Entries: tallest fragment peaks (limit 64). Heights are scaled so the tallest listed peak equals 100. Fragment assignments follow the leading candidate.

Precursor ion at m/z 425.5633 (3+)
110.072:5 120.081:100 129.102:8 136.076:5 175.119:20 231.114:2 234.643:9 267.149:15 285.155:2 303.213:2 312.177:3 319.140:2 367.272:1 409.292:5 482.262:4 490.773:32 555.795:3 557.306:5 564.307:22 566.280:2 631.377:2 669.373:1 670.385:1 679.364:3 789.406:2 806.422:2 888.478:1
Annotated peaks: 110.072: H immonium, 120.081: F immonium, 175.119: y1, 234.643: y3(2+), 267.149: a2, 285.155: internal-GNI, 312.177: y2, 319.140: internal-FGN, 490.773: y8(2+), 555.795: y9-NH3(2+), 564.307: y9(2+), 566.280: y4-NH3, 679.364: y5-NH3
Plausible peptides:
1. FFGNILDRHR, probability 99%
Modified residues: none
Molecular formula: C58H87N19O14
Precursor error: +0.1 ppm
Backbone bonds with an ion: 5 of 9
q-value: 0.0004
Protein's organism: Mus musculus
Residues whose order the peaks leave open: G3-D7

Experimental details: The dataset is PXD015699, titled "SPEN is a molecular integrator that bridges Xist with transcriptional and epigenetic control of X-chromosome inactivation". In terms of species, the sample is from Mus musculus. Proteolysis was carried out with trypsin. Spectra were acquired by HCD fragmentation; the instrument was Q Exactive HF-X.